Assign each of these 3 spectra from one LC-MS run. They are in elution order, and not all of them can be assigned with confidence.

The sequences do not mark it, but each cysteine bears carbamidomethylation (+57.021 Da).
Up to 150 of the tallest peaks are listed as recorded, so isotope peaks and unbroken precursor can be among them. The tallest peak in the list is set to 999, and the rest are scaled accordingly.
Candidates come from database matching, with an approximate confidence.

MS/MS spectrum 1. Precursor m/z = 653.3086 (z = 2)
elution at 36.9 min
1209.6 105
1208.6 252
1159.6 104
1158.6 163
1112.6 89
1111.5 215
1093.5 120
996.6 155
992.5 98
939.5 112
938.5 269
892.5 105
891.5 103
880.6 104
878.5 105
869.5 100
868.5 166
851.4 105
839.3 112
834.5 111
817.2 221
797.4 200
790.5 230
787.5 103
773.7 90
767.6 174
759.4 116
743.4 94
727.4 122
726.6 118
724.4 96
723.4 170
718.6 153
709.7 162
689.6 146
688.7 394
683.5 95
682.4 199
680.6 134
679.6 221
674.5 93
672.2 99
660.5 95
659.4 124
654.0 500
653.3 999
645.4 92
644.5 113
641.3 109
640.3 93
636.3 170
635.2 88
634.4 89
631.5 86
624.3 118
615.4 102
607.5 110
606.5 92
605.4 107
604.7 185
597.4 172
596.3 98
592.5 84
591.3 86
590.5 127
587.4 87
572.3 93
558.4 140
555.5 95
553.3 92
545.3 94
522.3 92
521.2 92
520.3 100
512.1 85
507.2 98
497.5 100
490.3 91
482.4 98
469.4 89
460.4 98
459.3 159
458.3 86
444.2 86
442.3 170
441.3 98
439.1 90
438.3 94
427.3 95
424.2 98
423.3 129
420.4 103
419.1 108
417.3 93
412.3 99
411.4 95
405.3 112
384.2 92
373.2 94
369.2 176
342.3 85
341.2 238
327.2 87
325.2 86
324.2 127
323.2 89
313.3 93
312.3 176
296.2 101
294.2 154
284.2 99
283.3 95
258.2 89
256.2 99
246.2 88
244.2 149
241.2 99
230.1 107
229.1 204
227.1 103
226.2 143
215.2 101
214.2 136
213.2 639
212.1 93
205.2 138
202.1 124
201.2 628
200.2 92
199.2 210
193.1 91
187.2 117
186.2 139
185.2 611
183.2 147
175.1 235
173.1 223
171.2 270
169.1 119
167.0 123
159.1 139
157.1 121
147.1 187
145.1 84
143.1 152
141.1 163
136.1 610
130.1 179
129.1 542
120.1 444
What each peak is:
* 129.1 = y1-18
* 136.1 = imm Y
* 147.1 = y1
* 205.2 = b2
* 294.2 = y2
* 423.3 = y3
* 427.3 = a4
* 636.3 = y5
* 644.5 = p-18^2
* 723.4 = y6
* 724.4 = y6 isotope
* 851.4 = y7
* 938.5 = y8
* 939.5 = y8 isotope
* 1158.6 = y10
Possible identities:
1. FGYSQSNVEFK (99%)

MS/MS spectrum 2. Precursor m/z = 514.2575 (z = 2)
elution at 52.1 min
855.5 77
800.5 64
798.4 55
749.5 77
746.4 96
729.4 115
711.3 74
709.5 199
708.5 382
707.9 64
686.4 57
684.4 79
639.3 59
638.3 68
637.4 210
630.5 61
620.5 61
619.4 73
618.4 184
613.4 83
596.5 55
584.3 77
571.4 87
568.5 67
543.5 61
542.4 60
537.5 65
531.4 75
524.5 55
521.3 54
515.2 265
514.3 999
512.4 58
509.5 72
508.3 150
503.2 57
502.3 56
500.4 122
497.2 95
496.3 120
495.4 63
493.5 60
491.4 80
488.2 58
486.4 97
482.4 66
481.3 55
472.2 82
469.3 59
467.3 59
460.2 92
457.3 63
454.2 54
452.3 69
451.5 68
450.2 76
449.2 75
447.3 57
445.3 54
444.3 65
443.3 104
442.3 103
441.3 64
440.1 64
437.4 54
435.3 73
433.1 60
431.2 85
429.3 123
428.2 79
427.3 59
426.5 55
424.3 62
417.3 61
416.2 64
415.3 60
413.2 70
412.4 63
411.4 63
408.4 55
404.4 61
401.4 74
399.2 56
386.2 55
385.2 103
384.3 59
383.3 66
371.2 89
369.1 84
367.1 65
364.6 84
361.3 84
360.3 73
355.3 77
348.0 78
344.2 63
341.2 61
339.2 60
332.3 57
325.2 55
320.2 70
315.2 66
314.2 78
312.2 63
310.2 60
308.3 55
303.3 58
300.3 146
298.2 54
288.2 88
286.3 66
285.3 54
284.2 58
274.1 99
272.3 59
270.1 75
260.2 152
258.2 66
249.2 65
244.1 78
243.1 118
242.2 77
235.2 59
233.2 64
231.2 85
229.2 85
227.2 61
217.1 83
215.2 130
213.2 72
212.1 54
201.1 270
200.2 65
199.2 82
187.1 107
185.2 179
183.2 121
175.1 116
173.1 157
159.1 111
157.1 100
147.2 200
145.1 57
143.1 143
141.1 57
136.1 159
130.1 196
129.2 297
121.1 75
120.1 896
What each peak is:
* 120.1 = imm F
* 129.2 = y1-18
* 145.1 = a2
* 147.2 = y1
* 173.1 = b2
* 260.2 = y2
* 320.2 = b3
* 361.3 = y3
* 502.3 = b5-18
* 508.3 = y4
* 637.4 = y5
* 638.3 = y5 isotope
* 708.5 = y6
* 709.5 = y6 isotope
* 855.5 = y7
Possible identities:
1. DGFAEFTIK (99%)

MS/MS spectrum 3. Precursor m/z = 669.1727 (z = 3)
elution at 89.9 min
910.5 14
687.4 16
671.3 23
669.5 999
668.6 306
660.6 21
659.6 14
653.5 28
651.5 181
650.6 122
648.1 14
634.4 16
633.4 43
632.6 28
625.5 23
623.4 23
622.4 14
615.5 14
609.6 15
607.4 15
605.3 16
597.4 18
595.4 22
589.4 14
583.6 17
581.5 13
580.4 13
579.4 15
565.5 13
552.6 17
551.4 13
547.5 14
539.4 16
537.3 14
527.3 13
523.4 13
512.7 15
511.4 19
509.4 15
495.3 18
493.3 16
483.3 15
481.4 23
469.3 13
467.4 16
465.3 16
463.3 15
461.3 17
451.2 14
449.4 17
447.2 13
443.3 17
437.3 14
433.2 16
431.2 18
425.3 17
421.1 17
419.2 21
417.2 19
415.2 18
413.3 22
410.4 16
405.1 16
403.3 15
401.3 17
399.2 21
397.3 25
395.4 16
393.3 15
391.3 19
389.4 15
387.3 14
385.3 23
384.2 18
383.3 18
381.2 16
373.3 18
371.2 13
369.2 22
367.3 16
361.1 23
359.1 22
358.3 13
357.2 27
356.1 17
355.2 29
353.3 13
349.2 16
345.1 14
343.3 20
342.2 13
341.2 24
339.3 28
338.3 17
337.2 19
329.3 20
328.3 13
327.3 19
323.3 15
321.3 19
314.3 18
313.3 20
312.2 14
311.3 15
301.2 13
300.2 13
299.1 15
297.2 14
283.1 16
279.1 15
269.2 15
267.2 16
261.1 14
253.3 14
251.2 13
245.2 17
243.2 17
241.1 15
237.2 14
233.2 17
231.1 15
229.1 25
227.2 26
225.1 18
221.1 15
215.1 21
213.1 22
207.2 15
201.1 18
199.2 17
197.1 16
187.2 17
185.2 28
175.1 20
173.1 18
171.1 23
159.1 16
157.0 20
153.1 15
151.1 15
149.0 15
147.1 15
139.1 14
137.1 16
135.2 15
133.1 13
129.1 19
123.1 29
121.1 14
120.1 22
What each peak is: none made
Possible identities: not identified

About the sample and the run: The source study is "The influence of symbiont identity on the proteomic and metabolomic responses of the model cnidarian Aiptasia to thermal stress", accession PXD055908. The biological material was derived from Exaiptasia diaphana. The study asks how the identity of the dinoflagellate symbiont (native Breviolum minutum versus non-native Symbiodinium microadriaticum or Durusdinium trenchii) shapes the host proteome and metabolome response of the anemone Aiptasia to heat stress. Inoculated anemones were kept at control temperature or ramped to 32 °C, with 5 replicate jars per symbiont and temperature, and the host fraction was analysed. Recorded for this sample: material: host tissue fraction (symbionts removed). Protease used: trypsin. Instrument: Orbitrap Fusion Lumos; fragmentation: HCD. Fragment tolerance: 0.5 m/z.